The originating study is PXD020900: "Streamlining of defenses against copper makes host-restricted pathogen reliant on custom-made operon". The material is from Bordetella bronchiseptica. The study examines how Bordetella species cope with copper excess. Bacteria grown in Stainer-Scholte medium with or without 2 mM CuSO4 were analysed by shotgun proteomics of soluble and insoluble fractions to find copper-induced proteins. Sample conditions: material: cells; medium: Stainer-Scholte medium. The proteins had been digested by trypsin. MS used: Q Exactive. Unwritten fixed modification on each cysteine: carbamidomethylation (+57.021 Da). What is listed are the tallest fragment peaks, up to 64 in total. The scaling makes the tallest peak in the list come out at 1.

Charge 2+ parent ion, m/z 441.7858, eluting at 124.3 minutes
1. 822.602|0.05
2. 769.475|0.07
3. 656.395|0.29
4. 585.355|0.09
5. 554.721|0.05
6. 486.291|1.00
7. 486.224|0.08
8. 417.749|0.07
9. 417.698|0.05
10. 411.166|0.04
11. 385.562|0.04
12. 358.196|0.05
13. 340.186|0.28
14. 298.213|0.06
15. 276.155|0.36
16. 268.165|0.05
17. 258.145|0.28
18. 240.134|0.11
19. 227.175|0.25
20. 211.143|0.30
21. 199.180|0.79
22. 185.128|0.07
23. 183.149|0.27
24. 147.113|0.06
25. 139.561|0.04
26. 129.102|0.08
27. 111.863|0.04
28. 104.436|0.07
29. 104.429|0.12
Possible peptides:
1. LLAVPIEK - near certain, 99%
Formula: C42H75N9O11
Calculated monoisotopic mass: 881.5586 Da
Intensity explained: 84%
Bonds covered: 6 of 7
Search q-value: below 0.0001
Source protein: Inorganic pyrophosphatase (ppa, A0ABR4RBX6)
Fragment assignments:
m/z 147.11: y1
m/z 276.16: y2
m/z 486.29: y4
m/z 585.36: y5
m/z 656.40: y6
m/z 769.48: y7
m/z 227.18: b2
m/z 298.21: b3
m/z 129.10: y1-H2O
m/z 258.15: y2-H2O
m/z 199.18: a2
m/z 183.15: internal PI-CO
m/z 185.13: internal LA
m/z 211.14: internal PI
m/z 268.17: internal AVP
m/z 340.19: internal PIE